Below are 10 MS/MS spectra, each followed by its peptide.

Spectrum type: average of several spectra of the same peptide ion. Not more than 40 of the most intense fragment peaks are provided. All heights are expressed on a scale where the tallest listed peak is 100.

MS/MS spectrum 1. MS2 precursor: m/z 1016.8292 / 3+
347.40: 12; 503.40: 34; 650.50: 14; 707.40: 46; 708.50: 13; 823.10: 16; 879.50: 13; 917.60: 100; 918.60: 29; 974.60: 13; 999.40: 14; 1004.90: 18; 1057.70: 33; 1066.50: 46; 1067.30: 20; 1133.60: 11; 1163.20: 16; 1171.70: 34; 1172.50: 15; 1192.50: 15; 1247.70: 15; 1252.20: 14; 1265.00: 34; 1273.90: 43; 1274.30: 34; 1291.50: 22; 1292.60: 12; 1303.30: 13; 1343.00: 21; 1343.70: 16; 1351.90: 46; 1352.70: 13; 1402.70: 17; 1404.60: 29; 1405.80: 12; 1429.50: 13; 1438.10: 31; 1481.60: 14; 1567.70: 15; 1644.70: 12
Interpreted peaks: 347.40 y3, 503.40 y5, 650.50 y6, 707.40 y7, 917.60 y9, 1133.60 y11, 1247.70 y12, 1481.60 y14, 1644.70 y15, 823.10 y15^2, 879.50 y16^2, 1252.20 y23^2, 1192.50 b11, 1291.50 b12, 1404.60 b13, 1567.70 b14, 1066.50 b19^2, 1171.70 b21^2, 1273.90 b23^2, 1351.90 b25^2, 1438.10 b27^2, 1057.70 b19-H2O^2, 1265.00 b23-H2O^2 or b23-NH3^2, 1343.00 b25-H2O^2 or b25-NH3^2, 708.50 y7 isotope, 918.60 y9 isotope, 1292.60 b12 isotope
Leading candidate: ITDDTPQHQGVVIYSM(ox)NDTPLGFGVTAR 90%
Intensity explained: 77%
Source protein: 60S ribosome subunit biogenesis protein nip7 (nip7, Q1MTQ9)
Protein positions: 121-148
Organism: Schizosaccharomyces pombe

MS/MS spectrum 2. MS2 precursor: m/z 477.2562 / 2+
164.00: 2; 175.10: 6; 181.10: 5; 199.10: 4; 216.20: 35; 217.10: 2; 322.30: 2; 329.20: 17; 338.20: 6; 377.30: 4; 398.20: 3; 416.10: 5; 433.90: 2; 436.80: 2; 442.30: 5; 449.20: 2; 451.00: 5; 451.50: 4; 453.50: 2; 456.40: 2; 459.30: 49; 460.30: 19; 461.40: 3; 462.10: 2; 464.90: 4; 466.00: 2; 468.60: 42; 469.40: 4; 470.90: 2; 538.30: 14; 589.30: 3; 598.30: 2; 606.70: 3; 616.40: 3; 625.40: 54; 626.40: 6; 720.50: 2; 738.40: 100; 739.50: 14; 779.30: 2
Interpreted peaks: 175.10 y1, 338.20 y2, 538.30 y4, 625.40 y5, 738.40 y6, 216.20 b2, 329.20 b3, 416.10 b4, 616.40 b6, 199.10 b2-NH3, 398.20 b4-H2O, 468.60 prec-H2O^2, 626.40 y5 isotope, 739.50 y6 isotope
Leading candidate: SQLSSLYR 99%
Intensity explained: 70%
Source protein: Nuclear transport factor 2 (ntf2, Q10100)
Protein positions: 24-31
Organism: Schizosaccharomyces pombe

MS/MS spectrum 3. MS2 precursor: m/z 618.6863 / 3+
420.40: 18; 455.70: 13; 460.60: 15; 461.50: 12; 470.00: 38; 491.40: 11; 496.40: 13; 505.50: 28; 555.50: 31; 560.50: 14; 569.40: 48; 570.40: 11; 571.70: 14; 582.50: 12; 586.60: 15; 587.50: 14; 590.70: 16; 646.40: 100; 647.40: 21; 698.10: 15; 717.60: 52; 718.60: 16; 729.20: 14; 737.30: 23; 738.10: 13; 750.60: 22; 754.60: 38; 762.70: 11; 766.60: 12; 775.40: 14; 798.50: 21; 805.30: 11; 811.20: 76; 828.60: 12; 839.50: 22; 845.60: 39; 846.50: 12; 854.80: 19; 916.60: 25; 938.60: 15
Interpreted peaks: 646.40 y6, 717.60 y7, 845.60 y8, 916.60 y9, 729.20 y14^2, 839.50 b7, 420.40 b7^2, 938.60 b8, 470.00 b8^2, 505.50 b9^2, 569.40 b10^2, 698.10 b13^2, 754.60 b14^2, 811.20 b15^2, 750.60 b6-H2O, 854.80 b16^2 or y16-H2O^2, 647.40 y6 isotope, 718.60 y7 isotope, 846.50 y8 isotope
Leading candidate: QIRQELAVAQAGELISK 99%
Intensity explained: 67%
Source protein: Mitochondrial import inner membrane translocase subunit tim13 (tim13, Q10481)
Protein positions: 24-40
Organism: Schizosaccharomyces pombe

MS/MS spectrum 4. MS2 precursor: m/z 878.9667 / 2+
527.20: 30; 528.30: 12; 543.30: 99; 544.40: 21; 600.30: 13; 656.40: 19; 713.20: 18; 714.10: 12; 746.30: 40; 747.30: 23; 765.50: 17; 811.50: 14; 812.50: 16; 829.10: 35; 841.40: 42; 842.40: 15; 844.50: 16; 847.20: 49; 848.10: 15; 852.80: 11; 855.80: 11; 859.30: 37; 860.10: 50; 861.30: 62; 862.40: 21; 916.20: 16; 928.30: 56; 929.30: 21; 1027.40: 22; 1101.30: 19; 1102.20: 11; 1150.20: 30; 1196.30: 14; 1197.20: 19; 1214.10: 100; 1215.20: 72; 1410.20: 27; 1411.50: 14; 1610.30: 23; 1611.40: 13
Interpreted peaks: 543.30 y5, 656.40 y6, 841.40 y8, 928.30 y9, 1027.40 y10, 765.50 y15^2, 829.10 b8, 916.20 b9, 1101.30 b11, 527.20 b5-NH3, 713.20 b7-NH3, 1196.30 b12-H2O, 528.30 b5-NH3 isotope, 544.40 y5 isotope, 842.40 y8 isotope, 929.30 y9 isotope, 1102.20 b11 isotope
Leading candidate: NLQGMDAVSGQIPVTVK 90%
Intensity explained: 40%
Source protein: tRNA-dihydrouridine(47) synthase [NAD(P)(+)] (dus3, Q9UTH9)
Protein positions: 364-380
Organism: Schizosaccharomyces pombe

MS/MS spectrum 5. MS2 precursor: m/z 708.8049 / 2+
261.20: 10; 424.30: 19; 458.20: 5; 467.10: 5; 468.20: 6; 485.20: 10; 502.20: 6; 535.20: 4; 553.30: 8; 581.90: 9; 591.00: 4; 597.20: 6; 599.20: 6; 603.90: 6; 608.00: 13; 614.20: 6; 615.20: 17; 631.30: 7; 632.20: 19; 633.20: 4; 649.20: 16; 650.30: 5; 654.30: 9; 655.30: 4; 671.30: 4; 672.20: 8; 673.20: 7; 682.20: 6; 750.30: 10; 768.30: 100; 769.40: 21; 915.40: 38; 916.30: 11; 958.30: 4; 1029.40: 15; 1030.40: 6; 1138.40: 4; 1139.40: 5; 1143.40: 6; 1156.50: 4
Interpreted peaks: 261.20 y3, 424.30 y4, 553.30 y5, 654.30 y6, 768.30 y8, 915.40 y9, 458.20 y9^2, 1029.40 y10, 1143.40 y11, 608.00 y12^2, 502.20 b5, 649.20 b6, 1156.50 b11, 535.20 y5-H2O, 750.30 y8-H2O, 485.20 b5-NH3, 631.30 b6-H2O, 632.20 b6-NH3, 1138.40 b11-H2O, 1139.40 b11-NH3, 633.20 b6-NH3 isotope, 650.30 b6 isotope, 655.30 y6 isotope, 769.40 y8 isotope, 916.30 y9 isotope, 1030.40 y10 isotope
Leading candidate: SDANNFGGTEYGGK 99%
Intensity explained: 79%
Source protein: Mannose-6-phosphate isomerase (pmi40, O43014)
Protein positions: 208-221
Organism: Schizosaccharomyces pombe

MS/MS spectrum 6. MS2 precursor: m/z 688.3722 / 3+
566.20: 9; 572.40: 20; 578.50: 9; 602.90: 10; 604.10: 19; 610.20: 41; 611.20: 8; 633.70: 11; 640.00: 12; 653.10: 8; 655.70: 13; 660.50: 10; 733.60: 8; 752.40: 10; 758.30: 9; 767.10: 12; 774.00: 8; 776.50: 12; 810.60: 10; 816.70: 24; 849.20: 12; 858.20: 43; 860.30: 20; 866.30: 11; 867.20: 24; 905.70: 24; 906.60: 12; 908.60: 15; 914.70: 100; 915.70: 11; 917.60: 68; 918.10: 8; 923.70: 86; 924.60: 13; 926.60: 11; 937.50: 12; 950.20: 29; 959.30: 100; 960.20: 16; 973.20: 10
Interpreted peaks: 660.50 y6, 653.10 b12^2, 767.10 b14^2, 816.70 b15^2, 867.20 b16^2, 923.70 b17^2, 959.30 b18^2, 858.20 b16-H2O^2, 914.70 b17-H2O^2
Leading candidate: QITSIHIEPGVEVEVTIAQ 90%
Intensity explained: 46%
Source protein: Small ribosomal subunit protein uS10 (rps20, O74893)
Protein positions: 100-118
Organism: Schizosaccharomyces pombe

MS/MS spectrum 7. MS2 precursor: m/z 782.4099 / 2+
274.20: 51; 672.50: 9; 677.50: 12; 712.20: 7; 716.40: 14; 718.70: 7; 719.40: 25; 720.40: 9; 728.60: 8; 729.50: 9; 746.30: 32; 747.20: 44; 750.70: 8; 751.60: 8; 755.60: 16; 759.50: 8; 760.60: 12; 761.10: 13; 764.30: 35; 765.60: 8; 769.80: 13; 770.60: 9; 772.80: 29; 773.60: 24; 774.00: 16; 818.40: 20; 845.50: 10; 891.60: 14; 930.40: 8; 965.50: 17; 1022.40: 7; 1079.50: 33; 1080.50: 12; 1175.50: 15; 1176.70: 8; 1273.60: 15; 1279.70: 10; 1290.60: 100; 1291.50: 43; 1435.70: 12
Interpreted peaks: 274.20 y2, 719.40 y6, 818.40 y7, 965.50 y8, 1079.50 y9, 1279.70 y11, 1435.70 y13, 718.70 y13^2, 746.30 b7, 845.50 b8, 1290.60 b12, 728.60 b7-H2O, 1273.60 b12-NH3, 1175.50 b11 or y10-NH3, 720.40 y6 isotope, 1080.50 y9 isotope, 1291.50 b12 isotope
Leading candidate: KGVSINFVTNDDVR 99%
Intensity explained: 56%
Source protein: ATP-dependent RNA helicase eIF4A (tif1, P47943)
Protein positions: 355-368
Organism: Schizosaccharomyces pombe

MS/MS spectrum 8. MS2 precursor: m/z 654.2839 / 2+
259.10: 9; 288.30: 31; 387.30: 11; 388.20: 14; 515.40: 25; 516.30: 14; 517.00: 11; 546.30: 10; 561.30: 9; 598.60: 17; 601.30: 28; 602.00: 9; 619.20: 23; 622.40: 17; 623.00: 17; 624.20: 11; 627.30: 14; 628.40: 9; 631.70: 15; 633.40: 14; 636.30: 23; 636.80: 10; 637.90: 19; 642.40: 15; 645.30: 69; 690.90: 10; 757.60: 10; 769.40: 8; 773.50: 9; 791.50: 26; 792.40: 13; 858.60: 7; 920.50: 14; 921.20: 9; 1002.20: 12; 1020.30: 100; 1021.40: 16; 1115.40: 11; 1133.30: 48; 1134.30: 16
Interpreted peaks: 288.30 y2, 387.30 y3, 515.40 y4, 791.50 y6, 920.50 y7, 259.10 b2, 388.20 b3, 1020.30 b8, 773.50 y6-H2O, 1115.40 b9-H2O, 645.30 prec-H2O^2, 792.40 y6 isotope, 1021.40 b8 isotope
Leading candidate: Q(pyro)M(ox)EEEM(ox)QVLR 99%
Intensity explained: 46%
Source protein: Intracellular protein transport protein uso1 (uso1, Q09857)
Protein positions: 712-721
Organism: Schizosaccharomyces pombe

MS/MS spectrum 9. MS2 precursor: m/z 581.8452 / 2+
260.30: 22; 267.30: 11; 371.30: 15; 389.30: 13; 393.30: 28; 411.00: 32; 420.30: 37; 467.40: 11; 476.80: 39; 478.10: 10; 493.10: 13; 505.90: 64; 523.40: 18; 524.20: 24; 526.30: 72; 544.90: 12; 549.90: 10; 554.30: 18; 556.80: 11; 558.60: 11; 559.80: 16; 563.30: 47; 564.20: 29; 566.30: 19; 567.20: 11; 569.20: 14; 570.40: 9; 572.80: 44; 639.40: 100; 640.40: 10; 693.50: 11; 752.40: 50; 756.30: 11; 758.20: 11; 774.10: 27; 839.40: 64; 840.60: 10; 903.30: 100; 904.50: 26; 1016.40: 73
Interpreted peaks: 260.30 y2, 389.30 y3, 526.30 y4, 639.40 y5, 752.40 y6, 839.40 y7, 420.30 y7^2, 476.80 y8^2, 411.00 b4, 524.20 b5, 903.30 b8, 1016.40 b9, 393.30 b4-H2O, 756.30 b7-H2O, 572.80 prec-H2O^2, 640.40 y5 isotope, 840.60 y7 isotope
Leading candidate: Q(pyro)VLSLLHELK 99%
Intensity explained: 63%
Source protein: Pre-mRNA-splicing factor cwf11 (cwf11, O94508)
Protein positions: 47-56
Organism: Schizosaccharomyces pombe

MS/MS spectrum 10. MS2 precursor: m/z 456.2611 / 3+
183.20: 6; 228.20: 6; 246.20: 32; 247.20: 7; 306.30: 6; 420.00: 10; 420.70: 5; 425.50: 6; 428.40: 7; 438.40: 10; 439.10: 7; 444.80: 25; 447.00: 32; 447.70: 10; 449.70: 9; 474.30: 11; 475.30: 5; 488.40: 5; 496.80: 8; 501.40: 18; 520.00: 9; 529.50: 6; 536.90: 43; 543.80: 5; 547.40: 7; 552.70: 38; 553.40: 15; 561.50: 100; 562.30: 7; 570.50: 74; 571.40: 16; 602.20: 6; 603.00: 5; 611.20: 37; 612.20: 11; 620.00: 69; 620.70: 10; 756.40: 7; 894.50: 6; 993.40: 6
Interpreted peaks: 246.20 y2, 474.30 y4, 306.30 y5^2, 420.00 y7^2, 520.00 y9^2, 570.50 y10^2, 620.00 y11^2, 529.50 b5, 756.40 b7, 447.00 b8^2, 496.80 b9^2, 561.50 b10^2, 438.40 b8-H2O^2, 501.40 a5, 611.20 y5 or b11^2
Leading candidate: KVTAENIHVEVK 99%
Intensity explained: 61%
Source protein: Probable NADH-ubiquinone oxidoreductase C3A11.07, mitochondrial (SPAC3A11.07, O14121)
Protein positions: 334-345
Organism: Schizosaccharomyces pombe

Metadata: The sample under study is from Schizosaccharomyces pombe. Fragmented by CID. The fragment scans are low resolution (about ±0.5 m/z).